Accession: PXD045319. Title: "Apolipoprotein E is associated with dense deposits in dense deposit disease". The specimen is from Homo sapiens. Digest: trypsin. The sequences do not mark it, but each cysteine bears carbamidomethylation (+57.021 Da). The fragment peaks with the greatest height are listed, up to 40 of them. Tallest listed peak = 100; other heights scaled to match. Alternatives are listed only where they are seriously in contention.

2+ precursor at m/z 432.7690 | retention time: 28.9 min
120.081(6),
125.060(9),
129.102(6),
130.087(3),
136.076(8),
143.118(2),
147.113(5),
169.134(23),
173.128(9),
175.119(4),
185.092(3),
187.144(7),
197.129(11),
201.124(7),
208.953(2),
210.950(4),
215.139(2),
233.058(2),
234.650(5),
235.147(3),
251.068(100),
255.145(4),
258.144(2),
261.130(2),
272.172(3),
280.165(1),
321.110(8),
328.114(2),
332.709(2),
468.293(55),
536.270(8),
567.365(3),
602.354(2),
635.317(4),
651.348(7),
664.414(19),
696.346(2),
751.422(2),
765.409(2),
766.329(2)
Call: LSPVPVPR - secure, 99%
Mods: none; Chemical formula: C40H69N11O10; Precursor mass error: +0.6 ppm; Backbone bonds with an ion: 5 of 7; Stretches of unproven order: L1-S2, P5-V6
Assigned peaks: a2 173.128; y1 175.119; b2 201.124; y4(2+) 234.650; y2-NH3 255.145; y2 272.172; b3-H2O 280.165; y6(2+) 332.709; y4 468.293; y5 567.365; y6 664.414